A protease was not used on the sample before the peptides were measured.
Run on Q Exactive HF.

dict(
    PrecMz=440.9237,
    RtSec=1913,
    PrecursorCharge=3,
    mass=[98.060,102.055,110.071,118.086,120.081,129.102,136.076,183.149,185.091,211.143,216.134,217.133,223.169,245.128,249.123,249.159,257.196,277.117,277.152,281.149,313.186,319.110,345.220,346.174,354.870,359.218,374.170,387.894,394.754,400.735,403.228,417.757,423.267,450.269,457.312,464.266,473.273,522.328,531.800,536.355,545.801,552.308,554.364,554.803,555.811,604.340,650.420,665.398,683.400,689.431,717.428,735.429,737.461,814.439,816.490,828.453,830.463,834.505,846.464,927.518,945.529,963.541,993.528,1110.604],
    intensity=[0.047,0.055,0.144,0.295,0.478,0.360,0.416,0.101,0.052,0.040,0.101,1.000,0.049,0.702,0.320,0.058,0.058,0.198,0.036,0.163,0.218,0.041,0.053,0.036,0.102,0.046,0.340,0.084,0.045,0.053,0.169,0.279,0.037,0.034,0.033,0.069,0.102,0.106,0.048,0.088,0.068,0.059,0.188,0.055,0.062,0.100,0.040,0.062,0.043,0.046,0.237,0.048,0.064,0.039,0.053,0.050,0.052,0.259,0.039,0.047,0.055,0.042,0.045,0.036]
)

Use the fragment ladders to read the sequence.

Precursor m/z 440.9237, charge 3+, neutral mass 1319.749 Da.

y series (read from the C-terminus; start 19.018, water plus a proton):
y1 118.086: +99.068 = V
y2 281.149: +163.063 = Y
y4 522.328: +241.179 = maybe K + L/I; order not shown
y5 650.420: +128.092 = K
y6 737.461: +87.041 = S
y7 834.505: +97.044 = P
y8 963.541: +129.036 = E
y9 1110.604: +147.063 = F
Remainder from the last y ion to MH+: 210.15 = maybe L/I + P; order not shown

For the b series, read from the N-terminus and start from a proton (1.007):
b2 211.143: +210.136 = maybe L/I + P; order not shown
b? 927.518: +716.375 = an unread stretch
Subtract the last b ion from the whole peptide (MH+, less water): 375.23 = an unread stretch

b 927.518 plus y 522.328 differs from the neutral mass plus two protons by 128.08 = K
b 927.518 plus y 281.149 differs from the neutral mass plus two protons by 113.10 = L/I

What the steps support is <210.136>FEPSKKLYV; they leave the rest open. Read L as L or I.

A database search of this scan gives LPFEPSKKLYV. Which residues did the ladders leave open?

LP accounts for the 210.136 gap (calc. 210.137).
Its calculated mass is 1319.749 Da, and the precursor gives 1319.749.

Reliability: secure
Identified fragments:
ion	m/z
imm E	102.055
y1	118.086
imm F	120.081
imm Y	136.076
a2	183.149
b2	211.143
y2	281.149
internal PSK	313.186
internal PFE	374.170
y10^3	403.228
y7^2	417.757
internal SKKL	457.312
b8^2	464.266
y8-H2O^2	473.273
y4	522.328
internal PSKKL	554.364
y9^2	555.811
y10^2	604.340
y5	650.420
internal PSKKLY	717.428
y6	737.461
y7-H2O	816.490
y7	834.505
b8	927.518
y8-H2O	945.529
y8	963.541
y9	1110.604